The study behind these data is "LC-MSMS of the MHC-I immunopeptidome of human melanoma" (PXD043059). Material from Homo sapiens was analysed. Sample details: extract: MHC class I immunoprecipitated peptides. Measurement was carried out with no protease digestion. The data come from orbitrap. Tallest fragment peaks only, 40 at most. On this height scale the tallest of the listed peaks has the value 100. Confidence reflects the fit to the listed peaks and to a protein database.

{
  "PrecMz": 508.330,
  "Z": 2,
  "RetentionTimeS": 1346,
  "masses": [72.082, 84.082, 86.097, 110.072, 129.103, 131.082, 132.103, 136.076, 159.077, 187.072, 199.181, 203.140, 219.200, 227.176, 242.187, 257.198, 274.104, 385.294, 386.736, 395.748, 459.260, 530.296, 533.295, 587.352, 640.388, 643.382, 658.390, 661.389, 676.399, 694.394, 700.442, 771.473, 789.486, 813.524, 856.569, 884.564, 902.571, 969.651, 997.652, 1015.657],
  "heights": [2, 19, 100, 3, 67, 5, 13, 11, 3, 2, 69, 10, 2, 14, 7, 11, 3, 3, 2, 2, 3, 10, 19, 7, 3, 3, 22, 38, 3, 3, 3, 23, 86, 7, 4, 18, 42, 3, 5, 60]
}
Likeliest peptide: LLKKKSDAL [almost certain, 99%]
Modified residues: none; Matched intensity: 79%; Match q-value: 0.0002; Protein: V-type proton ATPase subunit D (ATP6V1D, Q9Y5K8); Location: 32-40
Peaks accounted for:
ion	m/z
immonium L/I	86.097
y7	789.486
a2	199.181
p	1015.657
y8	902.571
y6	661.389
y7-H2O	771.473
y5	533.295
immonium K-NH3	84.082
b8	884.564
b2	227.176
y1	132.103
KK internal	257.198
y2	203.140
b7	813.524
b4^2	242.187
a8	856.569
y6-H2O	643.382
SDA internal	274.104
KKK internal	385.294
DA-CO internal	159.077
KKSD internal	459.260
DA internal	187.072
y7-NH3^2	386.736